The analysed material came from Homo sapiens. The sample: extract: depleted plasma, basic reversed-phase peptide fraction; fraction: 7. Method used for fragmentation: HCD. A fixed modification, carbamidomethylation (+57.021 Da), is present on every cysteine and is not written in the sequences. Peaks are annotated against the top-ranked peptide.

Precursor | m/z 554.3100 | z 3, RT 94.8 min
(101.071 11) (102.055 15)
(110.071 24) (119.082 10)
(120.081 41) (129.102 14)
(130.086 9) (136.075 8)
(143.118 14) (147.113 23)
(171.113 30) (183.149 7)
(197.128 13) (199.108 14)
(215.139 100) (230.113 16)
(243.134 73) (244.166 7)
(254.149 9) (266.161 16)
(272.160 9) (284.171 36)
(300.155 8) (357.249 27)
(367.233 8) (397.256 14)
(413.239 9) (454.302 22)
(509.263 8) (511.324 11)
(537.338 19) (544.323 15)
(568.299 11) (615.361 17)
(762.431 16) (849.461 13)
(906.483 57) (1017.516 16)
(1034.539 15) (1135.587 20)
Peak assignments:
101.071,immonium Q
102.055,immonium E
110.071,immonium H
120.081,immonium F
129.102,y1-H2O
130.086,y1-NH3
143.118,internal LG-CO
147.113,y1
171.113,internal LG
215.139,a2
230.113,internal TQ
243.134,b2
254.149,internal GLT-H2O
266.161,y2-H2O
272.160,internal GLT
284.171,y2
300.155,internal ELG
397.256,y3
413.239,b4
509.263,y9-NH3(2+)
544.323,y4
568.299,y10(2+)
615.361,y5
762.431,y6
849.461,y7
906.483,y8
1017.516,y9-NH3
1034.539,y9
1135.587,y10
Proposed peptide: LELGLTQGSFAFIHK (confidence 90%)
Chemical formula: C78H121N19O21 | Calculated mass: 1659.8984 Da | Precursor error: +5.9 ppm | Share of listed intensity explained: 82% | Species: Homo sapiens | Measured neutral mass: 1659.908 Da | Order taken from the database: L1-E2, L3-G4